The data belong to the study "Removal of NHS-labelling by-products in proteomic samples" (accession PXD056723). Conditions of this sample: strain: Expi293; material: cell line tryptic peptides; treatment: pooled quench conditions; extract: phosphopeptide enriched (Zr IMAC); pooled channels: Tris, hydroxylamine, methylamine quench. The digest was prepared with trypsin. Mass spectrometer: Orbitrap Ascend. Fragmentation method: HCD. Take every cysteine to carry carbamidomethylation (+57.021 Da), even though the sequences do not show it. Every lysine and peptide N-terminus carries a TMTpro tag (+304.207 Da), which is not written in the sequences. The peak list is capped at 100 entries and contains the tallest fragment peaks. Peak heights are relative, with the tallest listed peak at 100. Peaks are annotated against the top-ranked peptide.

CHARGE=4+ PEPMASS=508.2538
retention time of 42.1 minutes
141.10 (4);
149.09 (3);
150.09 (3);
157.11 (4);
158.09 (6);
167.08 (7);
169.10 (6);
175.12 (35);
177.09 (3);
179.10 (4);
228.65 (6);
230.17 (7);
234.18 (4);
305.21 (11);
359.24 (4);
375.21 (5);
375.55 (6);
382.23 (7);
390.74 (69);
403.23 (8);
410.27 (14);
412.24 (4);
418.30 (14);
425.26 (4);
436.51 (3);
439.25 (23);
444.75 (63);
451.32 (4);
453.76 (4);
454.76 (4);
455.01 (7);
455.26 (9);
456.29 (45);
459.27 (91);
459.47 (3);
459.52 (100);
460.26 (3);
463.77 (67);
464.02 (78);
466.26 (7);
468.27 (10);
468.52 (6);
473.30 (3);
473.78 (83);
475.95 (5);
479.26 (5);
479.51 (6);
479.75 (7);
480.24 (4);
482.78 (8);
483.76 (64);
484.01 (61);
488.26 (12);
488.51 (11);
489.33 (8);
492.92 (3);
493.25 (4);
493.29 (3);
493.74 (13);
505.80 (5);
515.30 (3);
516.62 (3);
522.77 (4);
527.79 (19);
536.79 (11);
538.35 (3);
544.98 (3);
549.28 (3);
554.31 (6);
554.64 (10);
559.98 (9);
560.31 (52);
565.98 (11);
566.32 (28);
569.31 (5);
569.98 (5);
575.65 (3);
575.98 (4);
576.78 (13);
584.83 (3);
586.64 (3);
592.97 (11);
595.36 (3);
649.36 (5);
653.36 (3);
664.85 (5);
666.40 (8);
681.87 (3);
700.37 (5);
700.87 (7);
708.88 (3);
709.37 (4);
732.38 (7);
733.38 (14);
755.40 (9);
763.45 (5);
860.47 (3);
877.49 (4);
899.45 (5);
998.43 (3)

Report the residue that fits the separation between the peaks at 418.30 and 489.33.
The step is 71.03; alanine (A) has residue mass 71.04 and matches it.

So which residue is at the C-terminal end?
R (arginine).

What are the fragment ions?
ion	m/z
y1+	175.12
y3+	359.24
y4+	456.29
y4++	228.65
y7++	390.74
y9++	522.77
b1+	418.30
b2+	489.33
b3+	649.36
b4++	403.23
b5++	493.74
y1-H2O+	157.11
y1-NH3+	158.09
y5-NH3+	595.36
y6-NH3+	666.40
y7-NH3+	763.45
y7-NH3++	382.23
y8-H3PO4++	425.26
y9-H3PO4++	473.78
b5-H3PO4++	444.75
b7-H3PO4++	576.78
parent-H3PO4++++	483.76
internal-PARPA	493.29
tag ion	305.21
parent-H3PO4++++ M+1	484.01

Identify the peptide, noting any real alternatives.
LACRT[Phospho]PS[Phospho]PARPALR (confidence 0.99)

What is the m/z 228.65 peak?
The ion at m/z 228.65 is y4++, corresponding to the last 4 residues (PALR), charge 2+.

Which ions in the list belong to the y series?
y1, y3, y4, y7 and y9.

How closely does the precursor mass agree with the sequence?
Theory gives m/z 508.2577; the error is then -7.7 ppm.